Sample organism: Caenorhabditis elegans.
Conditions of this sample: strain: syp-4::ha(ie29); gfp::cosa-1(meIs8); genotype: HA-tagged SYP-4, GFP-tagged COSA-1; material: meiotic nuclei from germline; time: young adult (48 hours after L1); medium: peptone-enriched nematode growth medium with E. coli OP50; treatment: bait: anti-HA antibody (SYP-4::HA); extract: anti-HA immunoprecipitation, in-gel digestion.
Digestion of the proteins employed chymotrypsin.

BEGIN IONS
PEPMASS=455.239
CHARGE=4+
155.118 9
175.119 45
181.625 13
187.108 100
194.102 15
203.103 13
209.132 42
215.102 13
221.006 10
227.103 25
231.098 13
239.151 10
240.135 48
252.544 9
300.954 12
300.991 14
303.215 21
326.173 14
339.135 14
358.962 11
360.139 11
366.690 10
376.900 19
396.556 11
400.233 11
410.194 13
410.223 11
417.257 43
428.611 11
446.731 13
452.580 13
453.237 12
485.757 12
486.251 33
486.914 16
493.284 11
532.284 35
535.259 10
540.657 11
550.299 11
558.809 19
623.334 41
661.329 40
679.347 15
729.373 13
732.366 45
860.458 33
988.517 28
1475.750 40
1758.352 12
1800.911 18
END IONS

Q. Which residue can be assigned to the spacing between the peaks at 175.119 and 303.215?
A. The distance between the peaks is 128.096, which fits the residue mass of lysine (K), 128.095.

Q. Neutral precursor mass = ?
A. With 1.00728 as the proton mass, (m/z − 1.00728) × 4 = 1816.927 Da.

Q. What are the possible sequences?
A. KDVTEEKQKAEDNKR
How sure: confident
Next best: -

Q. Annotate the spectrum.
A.
mz,ion
175.119,y(1)
303.215,y(2)
417.257,y(3)
209.132,y(3)^2
532.284,y(4)
661.329,y(5)
732.366,y(6)
366.690,y(6)^2
860.458,y(7)
988.517,y(8)
558.809,y(9)^2
623.334,y(10)^2
1475.750,y(12)
400.233,y(3)-NH3
485.757,y(8)-H2O^2
486.251,y(8)-NH3^2
550.299,y(9)-NH3^2
679.347,y(11)-NH3^2
729.373,y(12)-H2O^2
227.103,b(2)-NH3
326.173,b(3)-NH3
187.108,internal DV-CO
203.103,internal TE-CO
215.102,internal DV
231.098,internal TE
360.139,internal TEE